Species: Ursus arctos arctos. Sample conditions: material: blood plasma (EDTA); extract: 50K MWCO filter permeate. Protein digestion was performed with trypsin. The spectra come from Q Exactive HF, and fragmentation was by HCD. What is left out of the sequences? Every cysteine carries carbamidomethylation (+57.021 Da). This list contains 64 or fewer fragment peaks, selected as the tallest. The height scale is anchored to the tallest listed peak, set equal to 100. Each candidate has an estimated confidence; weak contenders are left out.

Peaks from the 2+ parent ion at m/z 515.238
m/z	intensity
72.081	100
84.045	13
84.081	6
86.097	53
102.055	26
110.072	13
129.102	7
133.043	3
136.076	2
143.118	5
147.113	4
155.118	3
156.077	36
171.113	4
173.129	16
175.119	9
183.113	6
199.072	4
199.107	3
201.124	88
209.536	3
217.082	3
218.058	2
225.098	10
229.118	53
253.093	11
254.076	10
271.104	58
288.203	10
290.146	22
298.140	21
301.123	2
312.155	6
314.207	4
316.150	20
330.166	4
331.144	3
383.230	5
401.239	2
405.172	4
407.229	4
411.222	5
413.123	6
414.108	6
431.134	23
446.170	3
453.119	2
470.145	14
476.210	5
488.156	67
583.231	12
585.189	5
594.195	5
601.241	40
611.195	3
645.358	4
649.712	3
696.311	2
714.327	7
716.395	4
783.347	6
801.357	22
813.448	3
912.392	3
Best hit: VESLLGCN[Deamidated]H, 0.99
Molecular formula: C42H68N12O16S; Backbone bonds with an ion: 7 of 8; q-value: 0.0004
Explained peaks: 72.081 (immonium V); 84.045 (immonium E-H2O); 86.097 (immonium L/I); 102.055 (immonium E); 110.072 (immonium H); 133.043 (immonium C(cam)); 143.118 (int. LG-CO); 156.077 (y1); 171.113 (int. LG); 199.072 (int. ES-H2O); 201.124 (a2); 217.082 (int. ES); 218.058 (int. GC); 229.118 (b2); 253.093 (y2-H2O); 254.076 (y2-NH3); 271.104 (y2); 298.140 (b3-H2O); 301.123 (y5²⁺); 312.155 (int. ESL-H2O); 314.207 (int. SLL); 316.150 (b3); 330.166 (int. ESL); 331.144 (int. LGC); 411.222 (b4-H2O); 413.123 (y3-H2O); 414.108 (y3-NH3); 431.134 (y3); 446.170 (int. LGCN[Deamidated]); 470.145 (y4-H2O); 488.156 (y4); 601.241 (y5); 714.327 (y6); 783.347 (y7-H2O); 801.357 (y7); 912.392 (y8-H2O)